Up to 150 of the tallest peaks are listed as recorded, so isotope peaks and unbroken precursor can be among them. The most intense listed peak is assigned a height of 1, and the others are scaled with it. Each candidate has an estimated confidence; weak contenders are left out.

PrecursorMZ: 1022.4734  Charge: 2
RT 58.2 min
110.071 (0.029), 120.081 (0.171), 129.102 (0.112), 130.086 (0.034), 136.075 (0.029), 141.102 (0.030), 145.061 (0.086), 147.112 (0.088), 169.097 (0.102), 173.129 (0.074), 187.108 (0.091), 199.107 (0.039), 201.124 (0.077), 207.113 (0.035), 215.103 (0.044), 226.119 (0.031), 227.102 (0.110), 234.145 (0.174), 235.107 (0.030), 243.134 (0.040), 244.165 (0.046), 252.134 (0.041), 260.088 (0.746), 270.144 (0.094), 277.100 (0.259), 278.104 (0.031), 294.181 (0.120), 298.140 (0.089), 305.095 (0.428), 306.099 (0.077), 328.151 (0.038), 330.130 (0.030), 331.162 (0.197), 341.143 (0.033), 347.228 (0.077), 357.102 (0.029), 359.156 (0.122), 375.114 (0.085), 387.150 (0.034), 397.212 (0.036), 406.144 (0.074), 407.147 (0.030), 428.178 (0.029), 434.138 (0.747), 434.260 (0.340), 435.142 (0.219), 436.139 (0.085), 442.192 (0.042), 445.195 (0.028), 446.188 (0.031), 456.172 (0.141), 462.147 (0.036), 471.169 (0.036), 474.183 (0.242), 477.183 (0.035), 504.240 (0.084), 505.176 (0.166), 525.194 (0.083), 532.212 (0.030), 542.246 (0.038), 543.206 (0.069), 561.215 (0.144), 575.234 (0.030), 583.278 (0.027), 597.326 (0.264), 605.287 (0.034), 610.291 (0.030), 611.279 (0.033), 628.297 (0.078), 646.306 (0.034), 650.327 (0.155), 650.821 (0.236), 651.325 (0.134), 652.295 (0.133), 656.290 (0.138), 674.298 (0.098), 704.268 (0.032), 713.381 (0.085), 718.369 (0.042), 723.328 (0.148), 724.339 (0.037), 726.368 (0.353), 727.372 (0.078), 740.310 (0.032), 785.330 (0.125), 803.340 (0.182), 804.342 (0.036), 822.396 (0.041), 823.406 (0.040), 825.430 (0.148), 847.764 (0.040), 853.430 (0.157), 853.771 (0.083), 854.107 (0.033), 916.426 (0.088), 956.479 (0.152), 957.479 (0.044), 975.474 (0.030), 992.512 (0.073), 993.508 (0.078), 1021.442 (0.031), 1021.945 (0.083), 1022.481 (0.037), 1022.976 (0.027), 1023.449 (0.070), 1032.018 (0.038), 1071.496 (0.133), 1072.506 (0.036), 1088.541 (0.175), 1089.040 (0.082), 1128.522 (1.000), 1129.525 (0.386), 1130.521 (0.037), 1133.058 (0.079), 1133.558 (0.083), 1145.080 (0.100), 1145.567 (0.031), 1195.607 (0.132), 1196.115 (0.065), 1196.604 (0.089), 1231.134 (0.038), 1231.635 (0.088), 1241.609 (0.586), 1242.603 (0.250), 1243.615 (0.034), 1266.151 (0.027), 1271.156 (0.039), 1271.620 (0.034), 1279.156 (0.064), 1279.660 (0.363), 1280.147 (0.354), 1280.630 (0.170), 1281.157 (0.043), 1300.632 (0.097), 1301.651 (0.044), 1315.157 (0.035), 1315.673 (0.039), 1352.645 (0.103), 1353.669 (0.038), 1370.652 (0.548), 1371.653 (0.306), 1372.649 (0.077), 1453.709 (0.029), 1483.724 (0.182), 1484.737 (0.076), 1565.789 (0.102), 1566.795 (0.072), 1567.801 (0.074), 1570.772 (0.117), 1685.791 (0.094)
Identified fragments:
  129.102 y1-H2O
  130.086 y1-NH3
  136.075 Imm-Y
  145.061 b2
  147.112 y1
  173.129 internal SL-CO
  187.108 internal DV-CO
  201.124 internal SL
  215.103 internal DV
  234.145 y2
  243.134 internal LE
  260.088 b3
  330.130 internal DVD
  331.162 a4
  341.143 b4-H2O
  347.228 y3
  359.156 b4
  387.150 internal GDVD
  434.260 y4
  445.195 internal DSLE
  446.188 a5
  456.172 b5-H2O
  474.183 b5
  543.206 b6-H2O
  561.215 b6
  597.326 y5
  646.306 a7
  656.290 b7-H2O
  674.298 b7
  726.368 y6
  727.372 y6 iso1
  785.330 b8-H2O
  803.340 b8
  804.342 b8 iso1
  825.430 y7
  916.426 b9
  956.479 y8
  957.479 y8 iso1
  1071.496 y9
  1072.506 y9 iso1
  1128.522 y10
  1129.525 y10 iso1
  1130.521 y10 iso2
  1241.609 y11
  1242.603 y11 iso1
  1243.615 y11 iso2
  1352.645 y12-H2O
  1370.652 y12
  1371.653 y12 iso1
  1372.649 y12 iso2
  1483.724 y13
  1484.737 y13 iso1
  1570.772 y14
  1685.791 y15
Peptide: SGDVDSLELGDMVEYSLSK
Reliability: 99%
Modifications: none | Molecular formula: C86H138N20O35S | Mass error: -1.6 ppm | Matched intensity: 51%

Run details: The biological material was derived from Homo sapiens. Peptides were fragmented with HCD.